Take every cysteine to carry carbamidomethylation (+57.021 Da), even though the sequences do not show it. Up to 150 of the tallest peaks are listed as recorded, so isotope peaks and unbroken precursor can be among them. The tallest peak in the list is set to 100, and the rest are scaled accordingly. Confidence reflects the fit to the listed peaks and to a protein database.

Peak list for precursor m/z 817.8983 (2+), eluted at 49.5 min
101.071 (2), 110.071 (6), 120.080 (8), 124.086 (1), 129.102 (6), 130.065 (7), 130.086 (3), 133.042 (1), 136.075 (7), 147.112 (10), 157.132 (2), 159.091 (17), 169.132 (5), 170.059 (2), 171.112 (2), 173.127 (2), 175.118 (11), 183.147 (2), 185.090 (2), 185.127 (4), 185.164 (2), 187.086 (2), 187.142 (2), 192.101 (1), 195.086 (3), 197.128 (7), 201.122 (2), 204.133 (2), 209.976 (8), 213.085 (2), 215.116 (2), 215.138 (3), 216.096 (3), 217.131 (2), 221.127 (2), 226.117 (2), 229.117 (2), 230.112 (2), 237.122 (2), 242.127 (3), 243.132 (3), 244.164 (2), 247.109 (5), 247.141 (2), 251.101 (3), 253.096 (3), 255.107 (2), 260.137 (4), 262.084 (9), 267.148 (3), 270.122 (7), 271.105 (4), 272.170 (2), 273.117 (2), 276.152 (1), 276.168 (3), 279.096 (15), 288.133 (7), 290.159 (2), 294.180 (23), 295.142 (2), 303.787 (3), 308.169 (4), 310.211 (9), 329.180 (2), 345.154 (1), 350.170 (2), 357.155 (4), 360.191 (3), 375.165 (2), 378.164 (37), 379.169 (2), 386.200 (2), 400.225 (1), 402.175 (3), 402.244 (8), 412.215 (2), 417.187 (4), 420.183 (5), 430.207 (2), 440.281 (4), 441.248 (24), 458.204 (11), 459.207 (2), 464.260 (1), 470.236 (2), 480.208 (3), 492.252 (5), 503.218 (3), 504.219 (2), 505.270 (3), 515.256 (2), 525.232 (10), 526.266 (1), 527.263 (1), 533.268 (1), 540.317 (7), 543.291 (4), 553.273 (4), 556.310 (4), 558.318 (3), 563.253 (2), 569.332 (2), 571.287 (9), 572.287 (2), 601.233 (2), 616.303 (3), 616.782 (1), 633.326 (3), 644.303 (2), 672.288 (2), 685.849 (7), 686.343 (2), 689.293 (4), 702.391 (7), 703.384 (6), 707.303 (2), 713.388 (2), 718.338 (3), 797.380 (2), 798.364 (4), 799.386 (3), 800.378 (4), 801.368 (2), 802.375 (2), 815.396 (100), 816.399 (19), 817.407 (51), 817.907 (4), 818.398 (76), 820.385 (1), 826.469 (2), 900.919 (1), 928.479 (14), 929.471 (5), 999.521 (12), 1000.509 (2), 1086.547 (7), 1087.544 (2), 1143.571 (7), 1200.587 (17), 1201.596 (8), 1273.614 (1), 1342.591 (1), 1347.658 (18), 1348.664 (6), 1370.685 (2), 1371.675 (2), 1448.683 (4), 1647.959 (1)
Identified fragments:
ion	m/z
y1 +R	175.118
y3 +QV	402.244
y6 +SND	718.338
y7 +P	815.396
y8 +I	928.479
y9 +A	999.521
y10 +S	1086.547
y11 +G	1143.571
y12 +G	1200.587
y13 +F	1347.658
b2 +WT	288.133
y7-H2O	797.380
y7-NH3	798.364
b2-H2O	270.122
b3-H2O	417.187
a2	260.137
GSA internal	216.096
GGSA internal	273.117
GSAI internal	329.180
IPSN internal	412.215
imm Q	101.071
imm F	120.080
imm W	159.091
y7 iso1	816.399
y10 iso1	1087.544
y12 iso1	1201.596
y13 iso1	1348.664
Matches:
1. WTFGGSAIPSNDQVR | 99%
Modified residues: none | Molecular formula: C72H107N21O23 | Error: -1.7 ppm | Bonds covered: 10 of 14 | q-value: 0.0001 | From protein: Protein ERGIC-53-like (LOC116302416, A0A6P8ILB3) | Measured neutral mass: 1633.782 Da | Order not shown by the fragments: W1-T2, S10-D12, Q13-V14

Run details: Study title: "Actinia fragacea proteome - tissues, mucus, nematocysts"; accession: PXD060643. Source organism: Actinia fragacea. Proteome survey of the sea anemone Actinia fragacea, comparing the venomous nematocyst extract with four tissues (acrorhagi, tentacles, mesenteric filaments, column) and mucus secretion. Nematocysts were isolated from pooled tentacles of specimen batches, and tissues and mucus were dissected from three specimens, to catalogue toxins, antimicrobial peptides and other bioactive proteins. Recorded for this sample: extract: SDT buffer protein extract, trypsin digest. Proteins were proteolysed with trypsin. Instrument and fragmentation method: Q Exactive HF, HCD.